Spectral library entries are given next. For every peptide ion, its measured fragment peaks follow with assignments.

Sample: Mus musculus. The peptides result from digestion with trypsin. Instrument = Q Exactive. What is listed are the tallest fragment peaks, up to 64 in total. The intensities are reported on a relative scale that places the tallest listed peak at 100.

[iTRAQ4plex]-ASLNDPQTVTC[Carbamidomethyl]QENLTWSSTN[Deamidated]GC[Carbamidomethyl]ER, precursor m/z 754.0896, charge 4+
101.071|5 immonium Q
110.071|33
130.065|8
133.043|25 immonium C(cam)
136.076|23
145.108|19 tag ion
159.092|34 immonium W
163.118|6
175.119|22 y1
178.064|6
212.102|6
216.145|8 b1
226.119|13 internal PQ
233.128|24
246.126|6
258.108|6 internal QE
261.123|14
262.085|6 internal TC[Carbamidomethyl]
289.096|9 internal C[Carbamidomethyl]Q
291.214|38
296.106|7
303.178|7 b2
309.156|10
323.169|8
330.144|8
378.247|49
385.214|5
388.267|7 a3
413.208|15
416.262|11 b3
421.153|7
436.230|6
462.284|6
477.243|6
519.185|5 internal TC[Carbamidomethyl]QE
521.213|57 y4
530.305|19 b4
541.310|26
590.341|17
618.230|5 y5-H2O
619.213|6 y5-NH3
628.303|8 b5-NH3
634.726|15
636.241|22 y5
645.332|100 b5
673.322|5
701.342|19
737.288|8 y6
746.308|6
759.798|10
814.422|6
824.322|15 y7
827.400|6
856.241|9
870.445|8 b7
889.853|6
911.352|24 y8
953.479|10 b8-H2O
1078.388|5
1097.430|14 y9
1106.387|8
1198.474|6 y10
1268.443|11
1381.527|6
Posterior probability: 99%

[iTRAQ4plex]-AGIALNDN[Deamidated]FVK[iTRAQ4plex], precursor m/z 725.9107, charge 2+
110.071|17
120.081|31 immonium F
133.061|8
136.076|62
145.108|79 tag ion
158.093|25
175.119|100
188.151|8 a1
206.093|18
216.146|9 b1
230.198|15
249.159|8
258.193|24
263.102|8
273.167|22 b2
277.644|13
288.203|9
291.215|80 y1
308.174|10
321.156|57
358.257|44 a3
360.158|15
386.252|62 b3
388.136|28
390.283|33 y2
398.227|11
402.248|9
405.259|7
426.222|20
434.240|9
437.217|9
443.249|10
457.218|32
457.289|50 b4
471.233|9
488.258|7
517.291|11
526.285|8
533.317|9
537.352|74 y3
541.264|13
554.281|48
557.238|7
570.375|10 b5
619.297|11
652.379|20 y4
657.300|14
661.368|14
680.386|12
718.370|13
732.382|8
733.372|8
799.444|11 b7
806.381|12
831.454|11
846.424|10
881.452|9 y6
913.427|8
914.475|9 b8
933.458|33
1064.496|27
1175.534|13
1192.557|46
1305.641|46
Posterior probability: 99%

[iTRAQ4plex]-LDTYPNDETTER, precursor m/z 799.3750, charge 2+
110.071|7
136.075|14 immonium Y
138.055|9
145.107|51
145.113|18
158.092|13 y1-NH3
175.119|78 y1
212.103|8 internal PN
230.199|9 a1
246.157|14
255.145|11
258.193|18 b1
269.124|8
274.151|17
291.214|36
299.171|8
304.162|11 y2
327.130|22 internal PND
359.204|29
368.231|7
373.220|60 b2
388.267|11
394.228|8
395.231|14
404.300|8
406.305|9
409.236|10
421.222|11
446.273|12 a3
456.173|20 internal PNDE
456.258|58 b3-H2O
459.270|14
474.268|27 b3
506.258|24 y4
507.315|7
539.210|13
540.292|8
553.377|15
557.220|7 internal PNDET
565.312|14
591.274|7
591.325|10
609.338|20
617.290|11 y5-H2O
635.300|66 y5
673.361|8
683.318|19
741.384|9
750.326|11 y6
750.392|33
781.513|8
817.464|55
847.350|8 y7-NH3
864.372|8 y7
932.493|19
944.403|15 y8-NH3
961.422|100 y8
1079.566|15
1124.486|25 y9
1225.524|30 y10
1340.563|21 y11
1355.676|18
1435.651|8
1453.647|22
Posterior probability: 99%

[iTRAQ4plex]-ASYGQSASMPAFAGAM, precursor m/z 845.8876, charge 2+
104.053|18 immonium M
110.071|13
120.081|87 immonium F
129.066|17 internal AG
136.076|32 immonium Y
141.102|20 internal PA-CO
145.109|32 tag ion
150.058|40 y1
155.082|14
158.092|17
159.092|10
169.097|55 internal PA
175.119|57
187.108|10
191.118|13 internal AF-CO
219.113|17 internal AF
221.095|18 y2
229.082|13
240.097|10
244.092|39
246.108|11 internal SAS
272.070|11
276.134|21 internal FAG
288.171|13
288.202|11
291.215|46
297.155|13
303.179|10 b2
316.165|31 internal PAF
357.140|16
360.676|11
362.171|10
387.202|13 internal PAFA
396.194|13
399.200|10
401.113|11
403.110|11
438.248|15 a3
439.710|24
448.229|11 b3-H2O
466.244|25 b3
474.269|11
518.309|42
523.263|33 b4
540.290|12
549.315|20
602.339|20
620.353|19
623.326|13 a5
651.321|53 b5
659.342|11
664.315|13 y7
710.359|12 a6
720.344|23 b6-H2O
738.352|35 b6
791.384|33 b7-H2O
792.370|10 b7-NH3
809.392|24 b7
868.429|14 a8
878.413|100 b8-H2O
896.427|68 b8
1009.447|46 b9-H2O
1027.462|26 b9
1195.554|15 b11
Posterior probability: 99%

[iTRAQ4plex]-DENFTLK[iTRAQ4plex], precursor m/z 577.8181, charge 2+
110.071|18
120.081|6 immonium F
136.076|8
145.108|23 tag ion
158.092|4
163.118|6
175.119|21
188.151|24
216.146|5
228.182|8
246.193|4
258.193|4
260.136|45 b1
288.203|3
291.215|100 y1
308.172|9
345.156|4
355.070|5
359.119|5
361.184|11 a2
378.246|9
387.236|8
389.179|19 b2
404.299|42 y2
405.696|5
413.214|5
416.262|3
421.258|6
430.240|16
463.278|5
465.279|18
475.226|8 a3
477.295|9
486.195|4 b3-NH3
487.338|6 y3-H2O
491.274|20
503.222|35 b3
505.347|35 y3
545.811|4
555.290|3
568.814|10 precursor-H2O^2
569.306|17 precursor-NH3^2
622.296|19 a4
634.405|4 y4-H2O
650.291|23 b4
652.415|21 y4
673.326|22
696.314|8
707.309|5
733.327|20 b5-H2O
734.320|4
749.433|4 y5-NH3
751.338|10 b5
766.459|17 y5
808.411|5
810.387|6
864.423|5 b6
877.492|6 y6-H2O
878.481|6 y6-NH3
895.501|18 y6
992.517|7
993.506|7
1009.536|5
1010.528|53
Posterior probability: 99%